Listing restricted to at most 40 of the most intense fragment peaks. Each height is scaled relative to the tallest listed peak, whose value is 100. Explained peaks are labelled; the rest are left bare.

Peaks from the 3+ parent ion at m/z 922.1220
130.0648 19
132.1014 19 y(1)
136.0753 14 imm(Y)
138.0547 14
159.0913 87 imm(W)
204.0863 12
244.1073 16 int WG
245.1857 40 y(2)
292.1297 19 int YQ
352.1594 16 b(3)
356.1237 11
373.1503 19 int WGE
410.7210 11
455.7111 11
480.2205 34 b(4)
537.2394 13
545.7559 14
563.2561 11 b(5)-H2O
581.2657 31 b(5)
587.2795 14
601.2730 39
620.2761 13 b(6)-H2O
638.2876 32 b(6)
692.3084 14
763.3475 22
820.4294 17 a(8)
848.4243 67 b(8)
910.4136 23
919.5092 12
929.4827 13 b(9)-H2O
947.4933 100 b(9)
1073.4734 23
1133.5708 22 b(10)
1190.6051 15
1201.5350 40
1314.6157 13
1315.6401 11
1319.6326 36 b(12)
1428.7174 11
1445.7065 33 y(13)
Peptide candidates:
1. VDHQTGPIVWGEPGTNGQHAFYQLI, 0.90
Modifications: none
Elemental formula: C126H182N34O37
Intensity explained: 65%
Protein: Glucose-6-phosphate isomerase (GPI, P06744)
Residues: 371-395
Residues whose order the peaks leave open: V1-H3, P7-I8, G11-E12, P13-Q23

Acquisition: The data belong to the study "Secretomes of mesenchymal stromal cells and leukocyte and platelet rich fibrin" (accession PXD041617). Source species: Homo sapiens. Experimental condition: material: L-PRF conditioned medium; extract: conditioned medium, 3 kDa ultrafiltration. Peptides were produced with trypsin as the protease. Precursors were fragmented using HCD; instrument: LTQ Orbitrap Elite.